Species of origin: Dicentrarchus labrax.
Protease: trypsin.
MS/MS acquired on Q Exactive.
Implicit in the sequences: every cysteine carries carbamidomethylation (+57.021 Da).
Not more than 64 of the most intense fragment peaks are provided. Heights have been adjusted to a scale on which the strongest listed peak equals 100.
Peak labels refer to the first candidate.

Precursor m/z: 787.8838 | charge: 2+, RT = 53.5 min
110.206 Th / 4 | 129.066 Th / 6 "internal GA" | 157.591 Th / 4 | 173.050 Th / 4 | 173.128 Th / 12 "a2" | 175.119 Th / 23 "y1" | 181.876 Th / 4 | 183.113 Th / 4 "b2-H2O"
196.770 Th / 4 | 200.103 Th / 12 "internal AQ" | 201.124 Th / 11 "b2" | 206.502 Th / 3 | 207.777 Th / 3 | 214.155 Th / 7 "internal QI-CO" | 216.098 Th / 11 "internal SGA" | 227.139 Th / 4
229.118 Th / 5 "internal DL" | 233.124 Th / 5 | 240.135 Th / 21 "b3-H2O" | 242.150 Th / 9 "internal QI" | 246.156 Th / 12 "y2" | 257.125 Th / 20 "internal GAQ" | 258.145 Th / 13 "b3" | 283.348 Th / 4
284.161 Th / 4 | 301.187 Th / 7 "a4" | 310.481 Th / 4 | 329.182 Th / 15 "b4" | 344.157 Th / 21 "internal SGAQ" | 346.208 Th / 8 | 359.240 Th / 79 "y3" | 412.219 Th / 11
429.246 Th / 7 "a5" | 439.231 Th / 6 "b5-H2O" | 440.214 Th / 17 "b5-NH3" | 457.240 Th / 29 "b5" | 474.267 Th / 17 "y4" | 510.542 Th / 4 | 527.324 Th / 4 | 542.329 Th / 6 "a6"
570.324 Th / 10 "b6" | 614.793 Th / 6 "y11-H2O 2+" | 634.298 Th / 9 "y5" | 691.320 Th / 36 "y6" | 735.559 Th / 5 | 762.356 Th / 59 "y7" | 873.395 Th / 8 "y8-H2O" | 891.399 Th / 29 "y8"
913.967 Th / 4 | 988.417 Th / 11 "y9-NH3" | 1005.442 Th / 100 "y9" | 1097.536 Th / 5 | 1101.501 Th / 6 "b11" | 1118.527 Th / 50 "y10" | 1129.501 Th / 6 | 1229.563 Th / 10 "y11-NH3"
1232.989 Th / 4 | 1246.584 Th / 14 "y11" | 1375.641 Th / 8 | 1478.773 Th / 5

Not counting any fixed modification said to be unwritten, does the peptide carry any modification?
No, nothing to report.

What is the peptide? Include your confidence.
LSGAQINEAGCDLAR [very high, 99%]

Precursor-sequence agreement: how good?
The error is +0.8 ppm relative to the theoretical m/z of 787.8832.

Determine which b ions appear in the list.
b2, b3, b4, b5, b6 and b11.

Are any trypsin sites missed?
Count: 0.